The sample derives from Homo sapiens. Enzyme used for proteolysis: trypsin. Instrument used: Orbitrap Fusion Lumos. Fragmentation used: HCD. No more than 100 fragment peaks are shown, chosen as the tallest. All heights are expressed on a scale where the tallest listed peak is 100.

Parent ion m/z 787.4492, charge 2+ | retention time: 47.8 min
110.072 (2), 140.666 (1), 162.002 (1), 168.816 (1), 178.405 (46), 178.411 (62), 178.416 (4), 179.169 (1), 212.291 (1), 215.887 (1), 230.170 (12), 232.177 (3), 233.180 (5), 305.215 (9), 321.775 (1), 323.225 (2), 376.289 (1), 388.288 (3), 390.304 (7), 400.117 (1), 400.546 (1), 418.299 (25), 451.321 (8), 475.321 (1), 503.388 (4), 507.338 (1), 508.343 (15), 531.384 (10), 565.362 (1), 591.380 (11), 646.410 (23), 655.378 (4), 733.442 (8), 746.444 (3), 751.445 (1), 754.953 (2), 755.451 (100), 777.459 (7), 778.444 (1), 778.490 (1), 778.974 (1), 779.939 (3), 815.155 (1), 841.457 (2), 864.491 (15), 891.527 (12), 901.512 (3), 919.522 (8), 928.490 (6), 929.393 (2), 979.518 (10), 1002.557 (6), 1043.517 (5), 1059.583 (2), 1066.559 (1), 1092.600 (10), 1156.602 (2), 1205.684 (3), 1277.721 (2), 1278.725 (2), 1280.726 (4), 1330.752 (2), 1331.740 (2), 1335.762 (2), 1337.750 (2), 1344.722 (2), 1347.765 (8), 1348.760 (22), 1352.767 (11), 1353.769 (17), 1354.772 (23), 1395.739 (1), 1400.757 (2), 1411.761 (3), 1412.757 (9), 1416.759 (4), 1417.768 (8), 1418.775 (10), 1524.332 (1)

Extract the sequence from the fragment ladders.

Precursor m/z 787.4492, charge 2+, neutral mass 1572.884 Da.

y ions read from the C-terminal end; the starting point is water plus a proton (19.018):
y1 451.321: +432.303 = K(+304.21)
y2 508.343: +57.022 = G
y3 655.378: +147.035 = M(+15.99)
y4 841.457: +186.079 = W
y5 928.490: +87.033 = S
y6 1043.517: +115.027 = D
y7 1156.602: +113.085 = L/I
MH+ minus the last y ion: 417.29 = L/I with the terminal +304.21

b series, read from the N-terminus, starting from a proton (1.007):
b1 418.299: +417.292 = L/I with the terminal +304.21
b2 531.384: +113.085 = L/I
b3 646.410: +115.026 = D
b4 733.442: +87.032 = S
b5 919.522: +186.080 = W
b6 1066.559: +147.037 = M(+15.99)
Delta (MH+ - H2O - last b): 489.32 = possibly G + K(+304.21)

The peptide [+304.2071]-LIDSWM[+15.9949]GK[+304.2071] is the match, with a theoretical mass of 1572.883 Da. Caveat: nothing in these steps tells L from I.

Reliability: 99%
Annotated peaks: {"prec-64^2": 755.451, "b1": 418.299, "b3": 646.410, "y5-64": 864.491, "y2": 508.343, "a5": 891.527, "y3-64": 591.380, "b2": 531.384, "y6-64": 979.518, "y7-64": 1092.600, "cleaved tag": 305.215, "b4": 733.442, "y1": 451.321, "b5": 919.522, "a1": 390.304, "y4-64": 777.459, "y5": 928.490, "b6-64": 1002.557, "y6": 1043.517, "y3": 655.378, "a2": 503.388, "b5-18": 901.512, "y7": 1156.602, "b7-64": 1059.583, "y4": 841.457, "prec-18^2": 778.444, "b6": 1066.559}